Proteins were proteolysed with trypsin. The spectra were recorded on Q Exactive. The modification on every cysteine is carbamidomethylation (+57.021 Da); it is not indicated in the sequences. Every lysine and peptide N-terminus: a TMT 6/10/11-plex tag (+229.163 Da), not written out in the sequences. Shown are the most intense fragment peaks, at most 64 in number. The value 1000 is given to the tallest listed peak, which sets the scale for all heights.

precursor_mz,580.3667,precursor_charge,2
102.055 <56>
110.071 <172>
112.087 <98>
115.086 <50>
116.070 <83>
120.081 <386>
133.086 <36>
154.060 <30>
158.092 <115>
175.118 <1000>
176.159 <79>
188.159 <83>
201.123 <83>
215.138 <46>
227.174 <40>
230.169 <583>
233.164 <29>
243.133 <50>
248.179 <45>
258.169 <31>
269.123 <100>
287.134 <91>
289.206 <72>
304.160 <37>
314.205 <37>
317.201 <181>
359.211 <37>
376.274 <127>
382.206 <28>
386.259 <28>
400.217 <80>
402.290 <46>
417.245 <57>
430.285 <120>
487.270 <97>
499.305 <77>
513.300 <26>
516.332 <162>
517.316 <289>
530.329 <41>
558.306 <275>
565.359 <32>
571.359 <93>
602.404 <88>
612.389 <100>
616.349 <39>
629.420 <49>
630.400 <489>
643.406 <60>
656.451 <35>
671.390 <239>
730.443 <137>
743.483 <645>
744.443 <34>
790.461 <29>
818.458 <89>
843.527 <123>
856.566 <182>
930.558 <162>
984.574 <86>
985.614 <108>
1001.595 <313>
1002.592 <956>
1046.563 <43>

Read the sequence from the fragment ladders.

Since the precursor at m/z 580.3667 has charge 2+, its neutral mass is 1158.719 Da.

y ladder, read from the C-terminal end, beginning with water plus a proton (19.018):
y1 175.118: +156.100 = R
y2 304.160: +129.042 = E
y3 417.245: +113.085 = L/I
y4 530.329: +113.084 = L/I
y5 643.406: +113.077 = L/I
y6 730.443: +87.037 = S
y7 843.527: +113.084 = L/I
Going from the last y ion to the whole peptide (MH+): 316.20 = S with the terminal +229.16

In the b series, reading runs from the N-terminus and begins at a proton (1.007):
b1 317.201: +316.194 = S with the terminal +229.16
b2 430.285: +113.084 = L/I
b3 517.316: +87.031 = S
b4 630.400: +113.084 = L/I
b5 743.483: +113.083 = L/I
b6 856.566: +113.083 = L/I
b7 985.614: +129.048 = E
What remains between the final b ion and the whole peptide (MH+, less water)? 156.10 = R

For the matched peptide, SLSILLER, the calculated mass is 1158.718 Da. Caveat: nothing in these steps tells L from I.

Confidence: 99%
Interpreted peaks: 102.055 is imm E; 112.087 is imm R-17; 158.092 is y1-17; 175.118 is y1; 201.123 is internal-LS; 215.138 is internal-LE-28; 227.174 is internal-IL; 230.169 is tag ion; 243.133 is internal-LE; 287.134 is y2-17; 289.206 is a1; 304.160 is y2; 314.205 is internal-LSI; 317.201 is b1; 400.217 is y3-17; 402.290 is a2; 417.245 is y3; 430.285 is b2; 499.305 is b3-18; 513.300 is y4-17; 517.316 is b3; 530.329 is y4; 571.359 is precursor-18(2+); 602.404 is a4; 612.389 is b4-18; 630.400 is b4; 643.406 is y5; 730.443 is y6; 743.483 is b5; 843.527 is y7; 856.566 is b6; 985.614 is b7